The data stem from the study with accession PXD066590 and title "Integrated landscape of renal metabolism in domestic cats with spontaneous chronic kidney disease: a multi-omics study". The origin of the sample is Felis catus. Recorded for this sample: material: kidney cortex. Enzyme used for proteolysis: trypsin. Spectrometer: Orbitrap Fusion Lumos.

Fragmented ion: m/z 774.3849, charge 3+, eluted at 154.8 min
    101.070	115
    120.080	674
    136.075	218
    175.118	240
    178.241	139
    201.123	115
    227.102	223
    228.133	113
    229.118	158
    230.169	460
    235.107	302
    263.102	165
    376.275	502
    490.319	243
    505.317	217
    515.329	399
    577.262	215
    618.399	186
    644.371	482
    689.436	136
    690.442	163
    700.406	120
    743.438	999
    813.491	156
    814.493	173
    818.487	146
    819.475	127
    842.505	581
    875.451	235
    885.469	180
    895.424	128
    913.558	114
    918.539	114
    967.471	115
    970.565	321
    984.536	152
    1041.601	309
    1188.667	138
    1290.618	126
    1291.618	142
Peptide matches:
1. DFSNLSQDPEFAQVVELNLR, 0.99
Mods: none
Molecular formula: C102H157N27O35
Calculated mass: 2320.1335 Da
Matched intensity: 56%
Backbone bonds with an ion: 10 of 19
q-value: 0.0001
Source protein: Iron-responsive element-binding protein 1 (ACO1, A0ABI7X6T6)
Location: 345-364
Observed mass: 2320.133 Da
What each peak is: y(1) at 175.118, y(4) at 515.329, y(5) at 644.371, y(6) at 743.438, y(7) at 842.505, y(8) at 970.565, y(9) at 1041.601, y(10) at 1188.667, b(2) at 263.102, b(5) at 577.262, a(2) at 235.107, internal-LS at 201.123, internal-PE at 227.102, internal-NL at 228.133, internal-VE at 229.118, immonium Q at 101.070, immonium F at 120.080